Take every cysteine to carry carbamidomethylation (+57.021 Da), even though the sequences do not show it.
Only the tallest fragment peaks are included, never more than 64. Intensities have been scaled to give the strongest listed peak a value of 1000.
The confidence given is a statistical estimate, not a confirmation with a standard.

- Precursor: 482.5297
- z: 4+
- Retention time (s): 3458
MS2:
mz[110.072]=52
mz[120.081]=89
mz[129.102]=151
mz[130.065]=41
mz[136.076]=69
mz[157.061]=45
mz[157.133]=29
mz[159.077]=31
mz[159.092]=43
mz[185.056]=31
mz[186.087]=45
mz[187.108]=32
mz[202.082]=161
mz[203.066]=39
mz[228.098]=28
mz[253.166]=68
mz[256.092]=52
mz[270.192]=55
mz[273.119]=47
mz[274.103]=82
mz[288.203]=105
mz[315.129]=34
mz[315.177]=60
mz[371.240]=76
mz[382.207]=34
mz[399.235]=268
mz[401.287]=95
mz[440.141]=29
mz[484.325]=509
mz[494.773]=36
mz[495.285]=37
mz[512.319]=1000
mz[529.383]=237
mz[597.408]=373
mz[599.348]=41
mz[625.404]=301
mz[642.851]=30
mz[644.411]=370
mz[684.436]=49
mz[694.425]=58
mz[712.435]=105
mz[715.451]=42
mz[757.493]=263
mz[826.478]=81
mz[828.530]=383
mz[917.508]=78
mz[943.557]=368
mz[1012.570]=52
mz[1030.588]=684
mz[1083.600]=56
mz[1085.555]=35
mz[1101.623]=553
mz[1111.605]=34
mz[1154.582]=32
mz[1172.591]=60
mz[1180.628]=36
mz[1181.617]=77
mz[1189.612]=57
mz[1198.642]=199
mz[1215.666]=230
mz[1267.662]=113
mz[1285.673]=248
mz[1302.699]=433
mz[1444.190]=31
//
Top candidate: LRELISNASDALDKIRL (almost certain)
Modifications: none; Precursor error: -0.1 ppm; Backbone bonds with an ion: 14 of 16; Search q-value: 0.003; Taxon: Mus musculus; Neutral mass: 1926.090 Da; Residues whose order the peaks leave open: L1-R2, R16-L17
Matched peaks:
159.077 internal AS
185.056 internal SD-H2O
186.087 internal NA
202.082 internal SN
203.066 internal SD
256.092 internal ASD-H2O
270.192 b2
273.119 internal SNA
274.103 internal ASD
288.203 y2
371.240 a3
382.207 b3-NH3
399.235 b3
401.287 y3
484.325 a4
512.319 b4
529.383 y4
597.408 a5
625.404 b5
642.851 y12-H2O²⁺
644.411 y5
684.436 a6
694.425 b6-H2O
712.435 b6
757.493 y6
826.478 b7
828.530 y7
943.557 y8
1012.570 y9-H2O
1030.588 y9
1101.623 y10
1198.642 y11-NH3
1215.666 y11
1285.673 y12-NH3
1302.699 y12

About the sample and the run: The sample was sourced from Mus musculus. No protease step here; the peptides were measured undigested. Spectrometer: Q Exactive.